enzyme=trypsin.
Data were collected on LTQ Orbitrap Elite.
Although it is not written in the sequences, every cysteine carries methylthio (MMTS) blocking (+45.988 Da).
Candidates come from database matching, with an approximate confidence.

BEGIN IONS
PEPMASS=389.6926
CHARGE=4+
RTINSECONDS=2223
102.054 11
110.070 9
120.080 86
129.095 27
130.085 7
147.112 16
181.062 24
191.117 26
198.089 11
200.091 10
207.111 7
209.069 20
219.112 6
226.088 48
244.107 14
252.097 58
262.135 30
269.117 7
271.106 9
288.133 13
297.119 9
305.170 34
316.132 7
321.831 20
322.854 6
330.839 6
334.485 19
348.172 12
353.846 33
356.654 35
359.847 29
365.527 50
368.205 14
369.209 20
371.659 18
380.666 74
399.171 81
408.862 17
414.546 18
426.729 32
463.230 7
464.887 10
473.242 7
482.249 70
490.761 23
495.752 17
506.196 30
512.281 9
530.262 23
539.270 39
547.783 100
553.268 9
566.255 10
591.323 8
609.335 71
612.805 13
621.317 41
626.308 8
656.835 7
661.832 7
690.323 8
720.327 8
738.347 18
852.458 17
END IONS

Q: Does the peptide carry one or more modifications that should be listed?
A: The answer is no.

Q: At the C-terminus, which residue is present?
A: Lysine, K.

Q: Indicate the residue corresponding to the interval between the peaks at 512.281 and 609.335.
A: The two peaks differ by 97.054; this matches proline (P), residue mass 97.053.

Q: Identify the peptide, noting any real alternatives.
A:
#1 ENAFNQDKPIHDK, 0.99

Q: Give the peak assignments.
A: 147.112 -> y1+; 512.281 -> y4+; 609.335 -> y5+; 305.170 -> y5++; 852.458 -> y7+; 426.729 -> y7++; 490.761 -> y8++; 547.783 -> y9++; 365.527 -> y9+++; 621.317 -> y10++; 414.546 -> y10+++; 656.835 -> y11++; 130.085 -> y1-NH3+; 591.323 -> y5-H2O+; 482.249 -> y8-NH3++; 539.270 -> y9-NH3++; 612.805 -> y10-NH3++; 297.119 -> b3-H2O+; 102.054 -> a1+; 191.117 -> int AF-CO; 219.112 -> int AF; 463.230 -> int PIHD; 110.070 -> Imm-H; 120.080 -> Imm-F

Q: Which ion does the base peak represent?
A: m/z 547.783 is y9++: the last 9 residues (NQDKPIHDK), charge 2+.

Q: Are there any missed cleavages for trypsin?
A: It has none.

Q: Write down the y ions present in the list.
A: y1, y4, y5, y7, y8, y9, y10 and y11.

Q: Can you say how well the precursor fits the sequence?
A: A theoretical m/z of 389.6929 puts the error at -0.9 ppm.